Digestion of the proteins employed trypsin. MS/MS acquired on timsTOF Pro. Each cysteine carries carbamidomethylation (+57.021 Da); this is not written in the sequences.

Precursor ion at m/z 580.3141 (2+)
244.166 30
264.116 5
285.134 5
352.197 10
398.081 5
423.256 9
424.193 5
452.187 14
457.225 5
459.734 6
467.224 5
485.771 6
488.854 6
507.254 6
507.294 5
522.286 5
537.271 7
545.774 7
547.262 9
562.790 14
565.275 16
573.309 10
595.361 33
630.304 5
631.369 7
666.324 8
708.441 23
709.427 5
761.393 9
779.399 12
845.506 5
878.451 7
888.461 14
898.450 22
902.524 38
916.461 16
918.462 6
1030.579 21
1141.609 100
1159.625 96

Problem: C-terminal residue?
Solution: K, that is, lysine.

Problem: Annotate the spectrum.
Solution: 244.166 [y2 +PK]; 595.361 [y5 +TLH]; 708.441 [y6 +I]; 845.506 [y7 +H]; 423.256 [y7 2+]; 902.524 [y8 +G]; 1030.579 [y9 +Q]; 452.187 [b4]; 565.275 [b5 +I]; 666.324 [b6 +T]; 779.399 [b7 +L]; 916.461 [b8 +H]; 507.254 [b9 2+ +P]; 547.262 [b5-H2O]; 761.393 [b7-H2O]; 898.450 [b8-H2O]; 424.193 [a4]; 1159.625 [prec]; 352.197 [int(HIT)]

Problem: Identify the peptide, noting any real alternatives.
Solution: EQGHITLHPK (prob. 99%)

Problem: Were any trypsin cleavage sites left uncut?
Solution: Zero missed sites.

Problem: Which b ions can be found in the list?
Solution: b4, b5, b6, b7, b8 and b9.

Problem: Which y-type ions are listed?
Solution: y2, y5, y6, y7, y8 and y9.